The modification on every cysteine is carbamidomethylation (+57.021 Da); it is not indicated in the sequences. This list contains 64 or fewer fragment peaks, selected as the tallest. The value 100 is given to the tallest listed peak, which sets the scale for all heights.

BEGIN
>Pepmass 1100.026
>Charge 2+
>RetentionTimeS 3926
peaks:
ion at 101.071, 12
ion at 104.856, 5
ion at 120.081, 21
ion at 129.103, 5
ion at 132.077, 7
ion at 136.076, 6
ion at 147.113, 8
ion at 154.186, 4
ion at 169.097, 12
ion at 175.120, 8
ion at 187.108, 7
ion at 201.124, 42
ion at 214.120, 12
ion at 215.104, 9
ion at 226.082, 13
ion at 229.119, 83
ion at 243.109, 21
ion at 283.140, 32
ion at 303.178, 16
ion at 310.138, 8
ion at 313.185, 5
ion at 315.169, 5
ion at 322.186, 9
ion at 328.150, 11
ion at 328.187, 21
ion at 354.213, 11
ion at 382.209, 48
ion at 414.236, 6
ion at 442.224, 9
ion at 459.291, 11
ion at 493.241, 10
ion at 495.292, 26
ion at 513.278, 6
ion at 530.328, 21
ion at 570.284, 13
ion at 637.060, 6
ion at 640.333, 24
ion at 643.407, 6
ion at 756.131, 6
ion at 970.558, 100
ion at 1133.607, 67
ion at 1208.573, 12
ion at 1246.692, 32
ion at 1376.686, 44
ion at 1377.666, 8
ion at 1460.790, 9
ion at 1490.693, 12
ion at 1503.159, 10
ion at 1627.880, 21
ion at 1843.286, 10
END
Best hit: DVLSFM[Oxidation]NPASQNSLVEEFR (very likely)
Elemental formula: C95H147N25O33S; Calculated monoisotopic mass: 2198.0314 Da; Backbone bonds with an ion: 5 of 18; From protein: Chemotaxis protein CheW (cheW-1, S6A3I6)
Annotation: 101.071 = imm Q; 120.081 = imm F; 175.120 = y1; 187.108 = a2; 215.104 = b2; 322.186 = y2; 328.187 = b3; 1376.686 = y12

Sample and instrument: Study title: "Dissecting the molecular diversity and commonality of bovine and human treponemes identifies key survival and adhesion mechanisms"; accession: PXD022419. Conditions of this sample: organism: Treponema pedis; material: cell pellet. The protease used was trypsin. Instrument of acquisition: Q Exactive.